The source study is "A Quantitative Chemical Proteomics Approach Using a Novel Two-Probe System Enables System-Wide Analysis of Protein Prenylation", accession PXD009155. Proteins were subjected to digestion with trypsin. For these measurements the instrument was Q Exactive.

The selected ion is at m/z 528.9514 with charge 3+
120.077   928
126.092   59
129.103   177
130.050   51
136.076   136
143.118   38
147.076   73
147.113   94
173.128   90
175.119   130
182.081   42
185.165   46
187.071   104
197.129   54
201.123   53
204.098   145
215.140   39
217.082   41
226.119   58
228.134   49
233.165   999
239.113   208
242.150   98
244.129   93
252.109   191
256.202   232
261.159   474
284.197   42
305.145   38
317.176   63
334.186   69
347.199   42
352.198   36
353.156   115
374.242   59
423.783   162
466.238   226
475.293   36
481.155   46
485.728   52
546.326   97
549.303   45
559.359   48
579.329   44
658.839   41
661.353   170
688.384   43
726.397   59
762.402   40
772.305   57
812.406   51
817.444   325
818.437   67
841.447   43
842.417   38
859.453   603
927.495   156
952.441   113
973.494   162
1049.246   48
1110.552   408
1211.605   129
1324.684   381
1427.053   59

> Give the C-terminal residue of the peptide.
Lysine, symbol K.

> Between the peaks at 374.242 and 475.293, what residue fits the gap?
The residue matching the gap of 101.051 is threonine (T), residue mass 101.048.

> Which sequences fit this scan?
FLITHNPTN[Deamidated]ATLNK, probability 95%

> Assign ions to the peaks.
233.165 -> a2, 859.453 -> y8, 261.159 -> b2, 1110.552 -> b10, 1324.684 -> b12, 466.238 -> internal ITHN, 239.113 -> internal TH, 252.109 -> internal HN, 129.103 -> y1-H2O, 661.353 -> y6, 973.494 -> y9, 1211.605 -> b11, 353.156 -> internal THN, 187.071 -> internal N[Deamidated]A, 546.326 -> y5, 147.113 -> y1, 244.129 -> y2-NH3, 334.186 -> internal ITH-H2O, 374.242 -> b3, 726.397 -> b6, 197.129 -> internal IT-H2O, 228.134 -> internal LN, 841.447 -> y8-H2O, 217.082 -> internal TN[Deamidated], 762.402 -> y7, 215.140 -> internal IT, 842.417 -> y8-NH3, 475.293 -> b4, 352.198 -> internal ITH

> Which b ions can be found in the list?
b2, b3, b4, b6, b10, b11 and b12.